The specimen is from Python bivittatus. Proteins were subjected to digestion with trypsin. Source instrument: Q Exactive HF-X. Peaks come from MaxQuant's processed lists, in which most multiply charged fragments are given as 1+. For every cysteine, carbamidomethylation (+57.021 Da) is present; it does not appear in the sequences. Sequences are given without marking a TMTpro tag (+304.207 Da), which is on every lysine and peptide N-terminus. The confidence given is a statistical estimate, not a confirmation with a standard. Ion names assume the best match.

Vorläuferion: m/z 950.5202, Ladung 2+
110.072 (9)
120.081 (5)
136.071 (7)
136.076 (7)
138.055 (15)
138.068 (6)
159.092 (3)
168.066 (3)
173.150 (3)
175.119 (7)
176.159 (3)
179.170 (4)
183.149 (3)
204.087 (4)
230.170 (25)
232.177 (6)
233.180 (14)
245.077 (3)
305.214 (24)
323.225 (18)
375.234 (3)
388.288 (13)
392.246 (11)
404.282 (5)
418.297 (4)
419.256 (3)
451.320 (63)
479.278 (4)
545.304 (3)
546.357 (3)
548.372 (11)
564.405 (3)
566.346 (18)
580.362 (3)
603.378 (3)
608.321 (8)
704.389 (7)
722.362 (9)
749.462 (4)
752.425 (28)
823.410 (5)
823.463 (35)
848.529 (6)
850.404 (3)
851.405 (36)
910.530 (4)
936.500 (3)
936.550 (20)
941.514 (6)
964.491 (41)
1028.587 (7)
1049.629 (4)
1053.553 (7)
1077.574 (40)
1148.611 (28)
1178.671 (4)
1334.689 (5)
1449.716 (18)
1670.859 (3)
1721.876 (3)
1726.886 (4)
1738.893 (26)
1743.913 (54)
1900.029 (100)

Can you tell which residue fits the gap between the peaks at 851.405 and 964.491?
The residue matching the gap of 113.086 is leucine or isoleucine (L/I), residue mass 113.084.

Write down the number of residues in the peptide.
It contains 11 residues.

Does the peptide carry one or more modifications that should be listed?
Nope.

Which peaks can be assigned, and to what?
451.320 is y1+, 566.346 is y2+, 752.425 is y3+, 823.463 is y4+, 936.550 is y5+, 1049.629 is y6+, 1178.671 is y7+, 392.246 is b1+, 479.278 is b2+, 608.321 is b3+, 722.362 is b4+, 851.405 is b5+, 964.491 is b6+, 1077.574 is b7+, 1148.611 is b8+, 1334.689 is b9+, 1449.716 is b10+, 823.410 is a5+, 936.500 is a6+, 941.514 is parent-H2O++, 1900.029 is parent+, 159.092 is Imm-W, 305.214 is intact tag

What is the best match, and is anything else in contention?
1) SSENEIIAWDK | near certain

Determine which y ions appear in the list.
y1, y2, y3, y4, y5, y6 and y7.